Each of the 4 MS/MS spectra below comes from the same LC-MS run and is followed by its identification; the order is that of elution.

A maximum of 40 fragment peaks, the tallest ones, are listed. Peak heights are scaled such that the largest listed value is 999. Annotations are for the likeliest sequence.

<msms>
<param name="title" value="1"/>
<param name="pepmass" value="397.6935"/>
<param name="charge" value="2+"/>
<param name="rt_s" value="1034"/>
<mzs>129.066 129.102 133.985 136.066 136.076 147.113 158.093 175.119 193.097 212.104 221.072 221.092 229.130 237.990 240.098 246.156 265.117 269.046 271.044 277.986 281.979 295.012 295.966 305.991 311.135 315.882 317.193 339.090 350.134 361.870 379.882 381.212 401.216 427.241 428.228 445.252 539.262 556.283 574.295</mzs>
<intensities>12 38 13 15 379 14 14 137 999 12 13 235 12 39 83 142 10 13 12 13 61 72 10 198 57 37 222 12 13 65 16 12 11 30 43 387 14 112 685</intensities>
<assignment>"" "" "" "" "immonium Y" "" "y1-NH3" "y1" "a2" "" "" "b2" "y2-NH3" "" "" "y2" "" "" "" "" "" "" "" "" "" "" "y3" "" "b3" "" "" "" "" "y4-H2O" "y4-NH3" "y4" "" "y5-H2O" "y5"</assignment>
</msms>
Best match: GYEQAAR [99%]
Chemical formula: C33H51N11O12 | Source protein: T-complex protein 1 subunit epsilon (CCT5, P48643) | Species: Homo sapiens

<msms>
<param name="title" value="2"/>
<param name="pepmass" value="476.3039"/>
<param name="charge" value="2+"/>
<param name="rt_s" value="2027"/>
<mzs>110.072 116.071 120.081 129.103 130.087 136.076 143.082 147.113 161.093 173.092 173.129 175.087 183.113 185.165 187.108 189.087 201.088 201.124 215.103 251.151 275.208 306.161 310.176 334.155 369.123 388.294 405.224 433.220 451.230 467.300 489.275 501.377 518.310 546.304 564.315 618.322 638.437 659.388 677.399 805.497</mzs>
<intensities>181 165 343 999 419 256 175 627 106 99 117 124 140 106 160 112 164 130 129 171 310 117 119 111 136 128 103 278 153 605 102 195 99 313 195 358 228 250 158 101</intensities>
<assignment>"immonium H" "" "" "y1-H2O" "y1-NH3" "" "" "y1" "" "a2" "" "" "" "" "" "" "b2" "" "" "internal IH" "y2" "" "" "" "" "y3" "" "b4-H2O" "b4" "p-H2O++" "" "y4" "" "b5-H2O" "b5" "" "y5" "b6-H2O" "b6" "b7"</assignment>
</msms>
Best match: EAIHIIKK [99%]
Chemical formula: C44H78N12O11 | Source protein: T-complex protein 1 subunit beta (CCT2, P78371) | Species: Homo sapiens

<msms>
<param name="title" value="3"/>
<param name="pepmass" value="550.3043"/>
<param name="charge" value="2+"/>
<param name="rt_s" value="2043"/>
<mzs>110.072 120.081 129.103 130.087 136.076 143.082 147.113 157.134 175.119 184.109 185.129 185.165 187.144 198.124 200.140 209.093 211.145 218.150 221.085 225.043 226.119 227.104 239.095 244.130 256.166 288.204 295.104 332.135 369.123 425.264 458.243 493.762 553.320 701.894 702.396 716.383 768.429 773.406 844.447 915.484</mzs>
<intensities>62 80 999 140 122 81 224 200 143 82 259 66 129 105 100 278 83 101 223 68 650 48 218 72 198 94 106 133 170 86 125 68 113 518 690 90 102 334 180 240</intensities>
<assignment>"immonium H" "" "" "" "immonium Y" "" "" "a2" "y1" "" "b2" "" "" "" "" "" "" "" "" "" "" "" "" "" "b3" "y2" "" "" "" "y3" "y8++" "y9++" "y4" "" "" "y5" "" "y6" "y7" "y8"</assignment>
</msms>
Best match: IAAAGYQHIR [99%]
Chemical formula: C49H78N16O13 | Source protein: Target of rapamycin complex subunit LST8 (MLST8, Q9BVC4) | Species: Homo sapiens

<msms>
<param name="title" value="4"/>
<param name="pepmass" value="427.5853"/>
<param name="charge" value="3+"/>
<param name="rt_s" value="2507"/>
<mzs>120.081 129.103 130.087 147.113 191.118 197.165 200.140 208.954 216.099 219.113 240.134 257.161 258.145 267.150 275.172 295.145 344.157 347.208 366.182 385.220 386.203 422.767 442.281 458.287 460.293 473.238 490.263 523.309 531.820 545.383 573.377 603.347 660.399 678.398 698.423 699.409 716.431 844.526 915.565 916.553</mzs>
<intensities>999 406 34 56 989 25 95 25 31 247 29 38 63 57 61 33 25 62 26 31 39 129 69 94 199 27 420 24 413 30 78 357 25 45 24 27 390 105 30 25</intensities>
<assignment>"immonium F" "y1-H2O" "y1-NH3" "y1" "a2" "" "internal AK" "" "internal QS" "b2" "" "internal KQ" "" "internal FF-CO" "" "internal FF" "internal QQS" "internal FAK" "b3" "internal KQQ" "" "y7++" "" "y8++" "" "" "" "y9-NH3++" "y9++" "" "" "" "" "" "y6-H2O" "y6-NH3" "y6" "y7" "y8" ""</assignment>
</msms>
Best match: AFFAKQQSILK [99%]
Chemical formula: C61H97N15O15

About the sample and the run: Material from Homo sapiens was analysed. Fragmentation method: HCD.